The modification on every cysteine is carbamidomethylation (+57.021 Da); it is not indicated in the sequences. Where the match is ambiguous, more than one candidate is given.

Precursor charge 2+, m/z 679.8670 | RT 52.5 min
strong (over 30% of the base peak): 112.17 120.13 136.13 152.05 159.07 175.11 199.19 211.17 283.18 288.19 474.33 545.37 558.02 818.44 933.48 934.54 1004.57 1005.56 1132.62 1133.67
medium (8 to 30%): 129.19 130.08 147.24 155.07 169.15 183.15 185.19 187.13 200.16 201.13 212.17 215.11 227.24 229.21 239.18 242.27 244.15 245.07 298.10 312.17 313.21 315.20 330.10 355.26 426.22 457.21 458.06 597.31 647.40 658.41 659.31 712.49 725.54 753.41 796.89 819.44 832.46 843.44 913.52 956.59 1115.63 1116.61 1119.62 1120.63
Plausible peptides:
* LIQADCLAWLR, 0.99
Modifications: only the fixed ones
Formula: C61H99N17O16S
Theoretical neutral mass: 1357.7176 Da
Backbone bonds with an ion: 9 of 10
Precursor neutral mass: 1357.719 Da
Order taken from the database: none
Ions assigned: {"immonium W": 159.07, "y1+": 175.11, "a2+": 199.19, "b2+": 227.24, "y2+": 288.19, "b3+": 355.26, "b4+": 426.22, "y3+": 474.33, "y4+": 545.37, "y5+": 658.41, "y5+ 13C": 659.31, "y6+": 818.44, "y6+ 13C": 819.44, "y7+": 933.48, "y7+ 13C": 934.54, "y8+": 1004.57, "y8+ 13C": 1005.56, "y9+": 1132.62, "y9+ 13C": 1133.67}

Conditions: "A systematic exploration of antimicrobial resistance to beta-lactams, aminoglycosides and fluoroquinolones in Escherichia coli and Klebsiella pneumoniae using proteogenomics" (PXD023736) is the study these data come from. Species of origin: Escherichia coli. Sample details: material: cell pellet; medium: Mueller-Hinton II broth; time: overnight culture. Cleavage enzyme: trypsin. Instrument: Orbitrap Fusion Lumos; fragmentation: HCD. Fragments were measured at unit resolution, so match them within 0.5 m/z.